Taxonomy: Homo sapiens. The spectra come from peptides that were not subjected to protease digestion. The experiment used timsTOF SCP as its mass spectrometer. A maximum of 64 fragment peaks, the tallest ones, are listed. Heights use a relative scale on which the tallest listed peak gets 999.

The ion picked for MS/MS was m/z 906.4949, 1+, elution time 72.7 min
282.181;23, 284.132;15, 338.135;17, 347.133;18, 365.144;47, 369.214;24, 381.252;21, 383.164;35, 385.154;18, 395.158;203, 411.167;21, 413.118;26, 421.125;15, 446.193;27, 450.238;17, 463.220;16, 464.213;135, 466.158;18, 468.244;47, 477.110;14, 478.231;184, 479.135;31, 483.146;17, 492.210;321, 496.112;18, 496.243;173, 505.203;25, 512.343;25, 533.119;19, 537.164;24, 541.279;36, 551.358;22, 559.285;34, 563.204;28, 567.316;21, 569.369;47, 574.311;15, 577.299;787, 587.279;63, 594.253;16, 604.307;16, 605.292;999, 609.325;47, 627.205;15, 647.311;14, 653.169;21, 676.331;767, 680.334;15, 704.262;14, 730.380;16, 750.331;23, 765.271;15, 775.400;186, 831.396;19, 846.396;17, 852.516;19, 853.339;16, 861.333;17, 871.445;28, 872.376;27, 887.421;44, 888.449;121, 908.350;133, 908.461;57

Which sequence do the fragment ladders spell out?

In neutral form, the 1+ precursor at m/z 906.4949 has a mass of 905.488 Da.

From the N-terminus, the b series, with one proton (1.007) as its origin:
b ion 338.135: +337.128 = unidentified residues
b ion 395.158: +57.023 = G
b ion 492.210: +97.052 = P
b ion 605.292: +113.082 = L/I
b ion 676.331: +71.039 = A
b ion 775.400: +99.069 = V
MH+ - H2O - last b ion: 113.08 = L/I

Sequence with mass gaps: [gap 337.128]GPLAVL. Any L could be I.

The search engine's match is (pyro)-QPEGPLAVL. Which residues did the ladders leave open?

(pyro)-QPE accounts for the 337.128 gap (calc. 337.127).
Total: 905.486 Da calculated, 905.488 Da from the precursor.

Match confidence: very high
Explained peaks: [(282.181, "int PLA"), (338.135, "b3"), (381.252, "int PLAV"), (395.158, "b4"), (464.213, "a5"), (492.210, "b5"), (512.343, "y5"), (569.369, "y6"), (577.299, "a6"), (587.279, "b6-H2O"), (605.292, "b6"), (676.331, "b7"), (775.400, "b8")]